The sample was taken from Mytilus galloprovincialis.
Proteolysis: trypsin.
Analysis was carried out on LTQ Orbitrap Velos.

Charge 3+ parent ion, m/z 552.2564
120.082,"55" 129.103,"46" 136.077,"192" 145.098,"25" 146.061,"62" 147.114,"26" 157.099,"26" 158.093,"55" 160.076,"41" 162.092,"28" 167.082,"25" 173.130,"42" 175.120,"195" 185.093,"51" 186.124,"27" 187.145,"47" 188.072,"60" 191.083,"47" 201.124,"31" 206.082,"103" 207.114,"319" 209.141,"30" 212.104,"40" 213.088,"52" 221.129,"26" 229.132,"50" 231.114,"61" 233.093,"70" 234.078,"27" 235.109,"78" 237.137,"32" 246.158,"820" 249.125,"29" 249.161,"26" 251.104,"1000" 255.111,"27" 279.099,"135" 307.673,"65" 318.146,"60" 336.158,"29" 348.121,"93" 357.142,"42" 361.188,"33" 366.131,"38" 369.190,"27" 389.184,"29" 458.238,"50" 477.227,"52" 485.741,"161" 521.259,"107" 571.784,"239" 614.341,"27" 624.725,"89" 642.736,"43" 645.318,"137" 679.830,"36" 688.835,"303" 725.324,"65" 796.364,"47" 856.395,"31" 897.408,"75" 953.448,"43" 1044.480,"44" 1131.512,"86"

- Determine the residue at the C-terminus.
  Arginine, i.e. R.

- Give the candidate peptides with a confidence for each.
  {"DYSFTAPSGDRPDAR": "99%"}

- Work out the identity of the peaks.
  120.082 = immonium F, 136.077 = immonium Y, 157.099 = internal PS-CO, 158.093 = y1-NH3, 167.082 = internal PS-H2O, 175.120 = y1, 185.093 = internal PS, 207.114 = internal SF-CO, 213.088 = internal PD, 221.129 = internal FT-CO, 229.132 = y2-NH3, 231.114 = internal FT-H2O, 235.109 = internal SF, 246.158 = y2, 249.125 = internal FT, 251.104 = a2, 279.099 = b2, 307.673 = y5(2+), 318.146 = internal SFT-H2O, 336.158 = internal SFT, 348.121 = b3-H2O, 357.142 = internal PSGD, 361.188 = y3, 366.131 = b3, 369.190 = internal DRP, 458.238 = y4, 477.227 = y9-NH3(2+), 485.741 = y9(2+), 521.259 = y10(2+), 571.784 = y11(2+), 614.341 = y5, 645.318 = y12(2+), 679.830 = y13-H2O(2+), 688.835 = y13(2+), 856.395 = y8-NH3, 953.448 = y9-NH3